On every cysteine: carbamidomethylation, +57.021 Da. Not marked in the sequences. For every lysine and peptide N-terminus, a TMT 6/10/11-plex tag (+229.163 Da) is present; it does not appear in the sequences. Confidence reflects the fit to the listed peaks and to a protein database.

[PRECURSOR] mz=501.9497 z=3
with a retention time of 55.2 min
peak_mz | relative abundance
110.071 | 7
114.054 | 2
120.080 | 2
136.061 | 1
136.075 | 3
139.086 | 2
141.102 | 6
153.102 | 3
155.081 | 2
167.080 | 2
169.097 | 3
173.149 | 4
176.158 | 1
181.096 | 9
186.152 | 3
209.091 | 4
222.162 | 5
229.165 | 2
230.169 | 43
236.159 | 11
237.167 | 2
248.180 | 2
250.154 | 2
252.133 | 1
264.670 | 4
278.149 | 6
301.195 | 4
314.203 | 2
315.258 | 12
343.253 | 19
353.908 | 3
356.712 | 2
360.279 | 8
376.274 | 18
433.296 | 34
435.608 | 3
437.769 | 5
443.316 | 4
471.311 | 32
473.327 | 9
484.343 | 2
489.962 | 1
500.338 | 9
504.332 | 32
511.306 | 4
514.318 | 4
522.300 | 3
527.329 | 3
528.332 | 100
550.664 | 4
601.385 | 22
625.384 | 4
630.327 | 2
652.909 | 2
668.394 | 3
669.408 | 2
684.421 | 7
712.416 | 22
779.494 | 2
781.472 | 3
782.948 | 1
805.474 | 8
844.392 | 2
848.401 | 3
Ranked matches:
1. LQGPPT[+79.9663]PAGK (very strong)
PTMs: phosphorylation on T6
Formula: C59[13C]8H113N14[15N]2O20P
Matched intensity: 69%
Bond coverage: 8 of 9
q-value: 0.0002
Observed mass: 1502.827 Da
Order taken from the database: P5-T6
Annotated peaks: 528.332 -> b3 | 230.169 -> intact tag | 433.296 -> y2 | 504.332 -> y3 | 471.311 -> b2 | 601.385 -> y4 | 343.253 -> b1 | 376.274 -> y1 | 315.258 -> a1 | 500.338 -> a3 | 805.474 -> b6-H3PO4 | 684.421 -> y5-H3PO4 | 141.102 -> int(PA-CO) | 301.195 -> y4^2 | 443.316 -> a2 | 511.306 -> b3-NH3 | 625.384 -> b4 | 781.472 -> y6-H3PO4 | 169.097 -> int(PA) | 155.081 -> int(GP) | 252.133 -> int(GPP)

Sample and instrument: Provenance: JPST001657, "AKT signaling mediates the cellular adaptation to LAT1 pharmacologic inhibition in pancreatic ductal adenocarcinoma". Organism(s): Homo sapiens. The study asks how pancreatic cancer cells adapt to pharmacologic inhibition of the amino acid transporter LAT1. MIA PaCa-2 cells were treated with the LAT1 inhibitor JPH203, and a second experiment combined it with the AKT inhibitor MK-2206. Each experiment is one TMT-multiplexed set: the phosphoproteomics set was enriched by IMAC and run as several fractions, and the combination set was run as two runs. Digestion enzyme: trypsin. The spectra were recorded on Q Exactive.